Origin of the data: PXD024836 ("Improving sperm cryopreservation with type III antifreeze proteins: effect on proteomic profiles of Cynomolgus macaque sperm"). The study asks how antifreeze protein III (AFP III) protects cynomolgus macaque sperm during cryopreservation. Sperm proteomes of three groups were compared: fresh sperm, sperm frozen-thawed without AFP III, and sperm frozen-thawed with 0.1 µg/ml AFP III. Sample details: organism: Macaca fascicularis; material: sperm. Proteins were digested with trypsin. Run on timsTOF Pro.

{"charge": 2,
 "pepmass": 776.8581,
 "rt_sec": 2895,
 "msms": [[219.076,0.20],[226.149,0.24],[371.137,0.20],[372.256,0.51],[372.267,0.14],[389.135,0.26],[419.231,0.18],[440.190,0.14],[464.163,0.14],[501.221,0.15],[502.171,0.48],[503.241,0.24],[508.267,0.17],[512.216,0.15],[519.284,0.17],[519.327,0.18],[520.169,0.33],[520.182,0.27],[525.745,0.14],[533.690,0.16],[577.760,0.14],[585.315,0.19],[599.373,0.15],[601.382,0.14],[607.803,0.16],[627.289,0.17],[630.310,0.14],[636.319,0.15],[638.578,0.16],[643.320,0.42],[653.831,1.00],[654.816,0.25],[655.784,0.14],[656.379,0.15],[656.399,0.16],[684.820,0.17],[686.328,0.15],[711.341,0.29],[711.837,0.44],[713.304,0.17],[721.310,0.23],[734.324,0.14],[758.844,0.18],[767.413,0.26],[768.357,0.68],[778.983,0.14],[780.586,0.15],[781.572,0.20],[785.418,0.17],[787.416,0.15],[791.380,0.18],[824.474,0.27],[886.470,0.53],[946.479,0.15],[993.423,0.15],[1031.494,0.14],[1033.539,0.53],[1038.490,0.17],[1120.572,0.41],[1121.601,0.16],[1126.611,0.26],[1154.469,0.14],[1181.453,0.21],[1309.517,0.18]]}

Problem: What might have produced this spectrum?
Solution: MDWSFTEHFKPK, 0.99

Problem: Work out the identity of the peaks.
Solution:
- 219.076: a2
- 372.256: y3
- 502.171: b4-H2O
- 508.267: y8-H2O++
- 519.327: y4
- 520.182: b4
- 653.831: y10++
- 656.379: y5
- 711.341: y11++
- 711.837: y11++ M+1
- 767.413: y6-H2O
- 768.357: precursor-NH3++
- 785.418: y6
- 886.470: y7
- 1033.539: y8
- 1120.572: y9
- 1181.453: b9

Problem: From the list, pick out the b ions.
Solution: b4 and b9.

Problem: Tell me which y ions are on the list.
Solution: y3, y4, y5, y6, y7, y8, y9, y10 and y11.

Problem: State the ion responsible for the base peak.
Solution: The ion at m/z 653.831 is y10++, corresponding to the last 10 residues (WSFTEHFKPK), charge 2+.

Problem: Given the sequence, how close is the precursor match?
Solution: From the calculated m/z, 776.8663, an error of -10.5 ppm follows.